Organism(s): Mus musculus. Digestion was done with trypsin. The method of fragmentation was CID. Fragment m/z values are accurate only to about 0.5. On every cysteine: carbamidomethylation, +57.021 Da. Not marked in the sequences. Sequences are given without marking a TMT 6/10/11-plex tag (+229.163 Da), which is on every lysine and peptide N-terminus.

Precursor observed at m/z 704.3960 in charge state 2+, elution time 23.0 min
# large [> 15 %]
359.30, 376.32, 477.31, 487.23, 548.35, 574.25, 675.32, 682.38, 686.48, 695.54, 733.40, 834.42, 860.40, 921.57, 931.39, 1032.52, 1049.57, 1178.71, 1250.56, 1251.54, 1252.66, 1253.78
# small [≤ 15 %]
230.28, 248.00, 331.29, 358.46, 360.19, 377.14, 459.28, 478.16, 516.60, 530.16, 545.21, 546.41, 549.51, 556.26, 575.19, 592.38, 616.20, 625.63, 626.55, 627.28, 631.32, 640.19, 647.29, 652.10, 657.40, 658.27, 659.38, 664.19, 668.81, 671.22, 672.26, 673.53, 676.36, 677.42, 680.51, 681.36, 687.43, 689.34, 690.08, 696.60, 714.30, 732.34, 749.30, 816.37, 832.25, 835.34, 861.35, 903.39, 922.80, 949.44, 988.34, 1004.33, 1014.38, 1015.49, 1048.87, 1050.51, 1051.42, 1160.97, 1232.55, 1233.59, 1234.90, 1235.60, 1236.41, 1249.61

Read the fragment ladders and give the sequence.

The precursor is at m/z 704.3960, its charge is 2+, and its neutral mass is 1406.777 Da.

Start at 19.018 (water plus a proton) and follow the y series from the C-terminus:
y1 376.32: +357.30 = K(+229.16)
y2 477.31: +100.99 = T
y3 548.35: +71.04 = A
y4 676.36: +128.01 = Q
y5 733.40: +57.04 = G
y6 834.42: +101.02 = T
y7 921.57: +87.15 = S
y8 1049.57: +128.00 = Q
Taking the last y ion from MH+ leaves 358.21 = E with the terminal +229.16

b fragments, read from the N-terminus, starting with one proton (1.007):
b2 487.23: +486.22 = possibly A + W, or C(+57.02) + P, or E + Q, or R + T, after taking off the terminal +229.16 (order not shown)
b3 574.25: +87.02 = S
b4 675.32: +101.07 = T
b5 732.34: +57.02 = G
b6 860.40: +128.06 = Q
b7 931.39: +70.99 = A
b8 1032.52: +101.13 = T
Interval from the last b ion to the full peptide (MH+ less H2O): 357.25 = K(+229.16)

We match the spectrum to EQSTGQATK, calculated mass 1406.777 Da.

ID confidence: 99%
Marked peaks:
376.32: y1
477.31: y2
548.35: y3
676.36: y4
733.40: y5
834.42: y6
921.57: y7
1049.57: y8
487.23: b2
574.25: b3
675.32: b4
732.34: b5
860.40: b6
931.39: b7
1032.52: b8
657.40: b4-18
658.27: b4-17
1014.38: b8-18
331.29: a1
546.41: a3
647.29: a4
359.30: b1 or y1-17
695.54: precursor-18^2
377.14: y1 iso1
478.16: y2 iso1
549.51: y3 iso1
575.19: b3 iso1
677.42: y4 iso1
835.34: y6 iso1
861.35: b6 iso1
1050.51: y8 iso1